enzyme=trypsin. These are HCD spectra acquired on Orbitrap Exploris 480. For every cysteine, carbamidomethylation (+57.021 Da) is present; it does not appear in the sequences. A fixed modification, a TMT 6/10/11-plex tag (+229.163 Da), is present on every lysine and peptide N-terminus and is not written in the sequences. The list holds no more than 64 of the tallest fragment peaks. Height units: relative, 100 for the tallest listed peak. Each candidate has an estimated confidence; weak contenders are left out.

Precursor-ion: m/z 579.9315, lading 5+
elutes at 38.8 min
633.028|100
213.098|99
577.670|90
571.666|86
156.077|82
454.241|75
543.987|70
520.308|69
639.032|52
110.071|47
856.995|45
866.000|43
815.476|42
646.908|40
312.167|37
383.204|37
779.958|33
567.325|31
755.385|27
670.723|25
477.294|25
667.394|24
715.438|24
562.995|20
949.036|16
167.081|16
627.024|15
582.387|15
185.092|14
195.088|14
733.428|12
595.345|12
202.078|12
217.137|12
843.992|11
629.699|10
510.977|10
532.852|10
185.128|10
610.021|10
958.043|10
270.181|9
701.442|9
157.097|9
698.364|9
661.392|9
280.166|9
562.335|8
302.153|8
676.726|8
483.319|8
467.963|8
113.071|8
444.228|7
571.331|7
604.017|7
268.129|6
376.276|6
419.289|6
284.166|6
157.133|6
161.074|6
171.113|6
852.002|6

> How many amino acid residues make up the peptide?
It contains 23 residues.

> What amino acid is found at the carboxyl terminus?
It is histidine (H).

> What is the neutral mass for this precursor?
It is 2894.621 Da, since (m/z − 1.00728) × 5 gives that value.

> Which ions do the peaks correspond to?
156.077 = y1; 213.098 = y2; 312.167 = y3; 383.204 = y4; 454.241 = y5; 567.325 = y6; 284.166 = y6++; 698.364 = y7; 755.385 = y8; 419.289 = b3++; 483.319 = b4++; 532.852 = b5++; 582.387 = b6++; 646.908 = b7++; 715.438 = b8++; 477.294 = b8+++; 779.958 = b9++; 520.308 = b9+++; 815.476 = b10++; 543.987 = b10+++; 866.000 = b11++; 577.670 = b11+++; 610.021 = b12+++; 958.043 = b13++; 639.032 = b13+++; 676.726 = b14+++; 733.428 = b16+++; 195.088 = y2-H2O; 856.995 = b11-H2O++; 949.036 = b13-H2O++; 157.097 = VG internal; 157.133 = IA-CO internal; 167.081 = PS-H2O internal; 171.113 = LG internal; 185.092 = PS internal; 185.128 = IA internal; 302.153 = LGM internal; 110.071 = immonium H

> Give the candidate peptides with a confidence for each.
KLHQVVEHEATPSILGMIAAVGH
Confidence: 99%

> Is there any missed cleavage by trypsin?
1 altogether: after K1.

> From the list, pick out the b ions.
b3, b4, b5, b6, b7, b8, b9, b10, b11, b12, b13, b14 and b16.